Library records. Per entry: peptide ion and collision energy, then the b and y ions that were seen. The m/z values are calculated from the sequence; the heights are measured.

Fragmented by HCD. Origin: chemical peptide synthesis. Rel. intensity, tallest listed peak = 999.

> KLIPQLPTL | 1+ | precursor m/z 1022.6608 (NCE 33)
233.150	69	y2
242.186	24	b2
330.202	723	y3
355.270	307	b3
443.286	443	y4
580.382	387	b5
668.398	860	y6
693.466	999	b6
781.482	111	y7

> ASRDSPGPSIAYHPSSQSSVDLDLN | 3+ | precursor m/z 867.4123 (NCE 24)
133.061	234	y1
246.145	225	y2
361.172	66	y3
428.201	17	b9²⁺
430.204	28	b4
474.256	23	y4
484.743	40	b10²⁺
517.237	25	b5
520.262	56	b11²⁺
589.283	33	y5
601.794	19	b12²⁺
614.289	11	b6
670.323	56	b13²⁺
671.311	39	b7
688.351	10	y6
762.365	28	b15²⁺
805.882	28	b16²⁺
855.396	20	b9
862.415	26	y8
869.911	160	b17²⁺
913.427	150	b18²⁺
956.943	182	b19²⁺
968.480	27	b10
990.474	9	y9
1006.477	341	b20²⁺
1039.517	22	b11
1063.990	560	b21²⁺
1120.533	219	b22²⁺
1178.046	999	b23²⁺
1202.580	31	b12
1221.580	10	y23²⁺
1234.588	145	b24²⁺
1339.639	87	b13
1610.756	6	b16
1632.750	9	y15

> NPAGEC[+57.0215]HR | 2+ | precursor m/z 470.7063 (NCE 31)
175.119	136	y1
212.103	189	b2
283.140	66	b3
301.129	3	y4²⁺
312.178	54	y2
329.640	64	y5²⁺
340.162	4	b4
365.158	101	y6²⁺
413.685	452	y7²⁺
472.209	143	y3
601.251	87	y4
658.273	999	y5
729.310	467	y6
826.362	36	y7

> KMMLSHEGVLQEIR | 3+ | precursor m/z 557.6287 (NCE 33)
175.119	379	y1
260.143	41	b2
288.203	478	y2
329.698	34	y5²⁺
364.683	118	b6²⁺
391.183	32	b3
417.246	154	y3
429.204	181	b7²⁺
457.715	251	b8²⁺
504.267	38	b4
507.249	139	b9²⁺
540.793	306	y9²⁺
545.304	495	y4
563.791	43	b10²⁺
584.309	285	y10²⁺
591.299	82	b5
627.820	38	b11²⁺
640.852	177	y11²⁺
658.388	687	y5
692.342	55	b12²⁺
706.372	493	y12²⁺
728.358	159	b6
757.457	158	y6
771.892	614	y13²⁺
814.478	999	y7
857.401	56	b7
914.422	57	b8
943.521	564	y8
1013.491	49	b9
1080.580	100	y9
1167.612	149	y10
1280.696	50	y11

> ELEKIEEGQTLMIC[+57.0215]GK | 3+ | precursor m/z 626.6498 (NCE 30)
147.113	119	y1
204.134	136	y2
243.134	91	b2
304.648	49	y5²⁺
361.190	100	y6²⁺
364.165	465	y3
372.177	40	b3
477.249	544	y4
500.271	31	b4
579.288	38	b10²⁺
608.289	999	y5
721.374	499	y6
742.398	44	b6
818.408	46	y14²⁺
822.421	483	y7
871.441	39	b7
928.462	80	b8
1007.501	33	y9
1056.521	85	b9

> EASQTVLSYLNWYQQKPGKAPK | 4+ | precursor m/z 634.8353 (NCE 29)
147.113	100	y1
201.087	69	b2
244.166	176	y2
315.203	94	y3
444.247	64	y11³⁺
482.261	58	y12³⁺
491.296	41	y9²⁺
517.225	98	b5
519.956	42	y13³⁺
572.827	329	y10²⁺
574.310	77	y14³⁺
597.372	163	y6
603.321	78	y15³⁺
616.294	173	b6
641.016	159	y16³⁺
665.867	360	y11²⁺
722.888	999	y12²⁺
725.467	33	y7
729.378	93	b7
779.418	507	y20³⁺
779.430	507	y13²⁺
816.410	62	b8
860.962	303	y14²⁺
904.478	519	y15²⁺
961.020	294	y16²⁺

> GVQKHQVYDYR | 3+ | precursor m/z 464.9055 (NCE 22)
157.097	222	b2
175.119	16	y1
275.658	26	b5²⁺
285.156	44	b3
308.640	38	y4²⁺
338.182	894	y2
339.688	254	b6²⁺
358.174	7	y5²⁺
389.222	283	b7²⁺
422.203	68	y6²⁺
453.209	123	y3
470.754	48	b8²⁺
490.733	108	y7²⁺
528.267	999	b9²⁺
550.310	51	b5
554.780	195	y8²⁺
609.799	245	b10²⁺
616.273	394	y4
618.810	736	y9²⁺
678.368	39	b6
715.341	116	y5
777.437	15	b7
843.400	35	y6
980.458	34	y7